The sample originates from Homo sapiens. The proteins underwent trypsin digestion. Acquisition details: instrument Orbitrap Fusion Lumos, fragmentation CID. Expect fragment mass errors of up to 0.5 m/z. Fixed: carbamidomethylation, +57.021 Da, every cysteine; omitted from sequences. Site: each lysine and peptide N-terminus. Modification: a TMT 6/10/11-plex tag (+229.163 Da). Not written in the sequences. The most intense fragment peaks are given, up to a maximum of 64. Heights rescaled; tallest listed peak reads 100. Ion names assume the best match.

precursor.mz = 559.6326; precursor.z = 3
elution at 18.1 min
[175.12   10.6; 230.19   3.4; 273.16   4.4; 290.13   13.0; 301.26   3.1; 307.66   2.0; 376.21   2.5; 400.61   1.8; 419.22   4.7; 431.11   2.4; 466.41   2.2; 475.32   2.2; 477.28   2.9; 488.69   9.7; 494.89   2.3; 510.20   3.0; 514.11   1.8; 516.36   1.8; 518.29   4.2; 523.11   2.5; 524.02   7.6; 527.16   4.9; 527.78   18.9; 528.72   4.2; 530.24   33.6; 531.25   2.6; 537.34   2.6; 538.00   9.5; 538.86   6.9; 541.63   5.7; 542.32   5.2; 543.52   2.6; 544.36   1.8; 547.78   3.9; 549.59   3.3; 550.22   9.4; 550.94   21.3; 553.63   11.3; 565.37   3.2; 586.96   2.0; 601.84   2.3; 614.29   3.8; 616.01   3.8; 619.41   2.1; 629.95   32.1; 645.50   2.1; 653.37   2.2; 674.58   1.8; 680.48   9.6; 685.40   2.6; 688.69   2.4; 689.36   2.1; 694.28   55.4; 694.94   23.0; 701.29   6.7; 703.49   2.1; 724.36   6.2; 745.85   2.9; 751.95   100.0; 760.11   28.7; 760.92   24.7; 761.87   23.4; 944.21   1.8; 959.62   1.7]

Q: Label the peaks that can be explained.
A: 175.12: y1, 290.13: y2, 419.22: y3, 475.32: b3, 488.69: y6^2, 530.24: b6^2, 565.37: b7^2, 601.84: y8^2, 619.41: y5, 629.95: b8^2, 645.50: y9^2, 694.28: b9^2, 701.29: b5, 751.95: b10^2

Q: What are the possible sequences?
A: ASSPEKAEEDR
Estimated confidence: confident, 99%